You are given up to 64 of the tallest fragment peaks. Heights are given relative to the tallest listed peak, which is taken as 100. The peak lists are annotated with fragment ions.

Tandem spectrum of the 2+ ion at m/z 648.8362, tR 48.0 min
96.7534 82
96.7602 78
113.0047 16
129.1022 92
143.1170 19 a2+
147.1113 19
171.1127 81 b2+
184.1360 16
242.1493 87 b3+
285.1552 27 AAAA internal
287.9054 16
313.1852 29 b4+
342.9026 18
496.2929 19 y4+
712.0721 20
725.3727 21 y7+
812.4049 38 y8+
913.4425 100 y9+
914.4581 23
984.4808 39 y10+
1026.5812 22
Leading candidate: VAAAATSGGDAIHR, secure
Calculated mass: 1295.6582 Da; Precursor error: -0.3 ppm; Bonds covered: 7 of 13; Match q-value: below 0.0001; Protein: Uncharacterized protein (TRIADDRAFT_32291, B3SAD1); Residues: 97-110; Measured neutral mass: 1295.658 Da

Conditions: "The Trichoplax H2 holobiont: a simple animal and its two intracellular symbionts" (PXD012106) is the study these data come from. The sample was obtained from Trichoplax sp. H2. Conditions of this sample: material: whole animals. Protein cleavage by trypsin. Instrument used: Q Exactive. Fragmentation used: HCD.